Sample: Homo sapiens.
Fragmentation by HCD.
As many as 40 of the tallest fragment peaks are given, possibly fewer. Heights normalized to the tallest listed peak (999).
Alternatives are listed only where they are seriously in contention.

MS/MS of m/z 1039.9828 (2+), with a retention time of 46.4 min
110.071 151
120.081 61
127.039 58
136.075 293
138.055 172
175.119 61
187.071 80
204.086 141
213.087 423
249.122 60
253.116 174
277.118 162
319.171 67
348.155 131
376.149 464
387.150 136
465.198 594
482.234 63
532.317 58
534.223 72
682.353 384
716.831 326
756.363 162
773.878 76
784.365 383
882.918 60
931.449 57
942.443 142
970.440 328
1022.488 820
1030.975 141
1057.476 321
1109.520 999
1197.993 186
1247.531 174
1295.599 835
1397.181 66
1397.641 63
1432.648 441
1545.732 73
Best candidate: GEEAFLHWSPQDSLYGSR (prob. 0.99)
Modified residues: none; Molecular formula: C93H131N25O30; Explained intensity: 68%; Protein's organism: Homo sapiens; Neutral mass: 2077.951 Da
Peak identities: [(110.071, "Imm-H"), (120.081, "Imm-F"), (136.075, "Imm-Y"), (175.119, "y1"), (187.071, "b2"), (319.171, "y3"), (348.155, "int EAF"), (387.150, "b4"), (482.234, "y4"), (534.223, "b5"), (682.353, "y6"), (716.831, "y12^2"), (756.363, "a7"), (784.365, "b7"), (942.443, "a8"), (970.440, "b8"), (1022.488, "y9"), (1030.975, "precursor-H2O^2"), (1057.476, "b9"), (1109.520, "y10"), (1295.599, "y11"), (1432.648, "y12"), (1545.732, "y13")]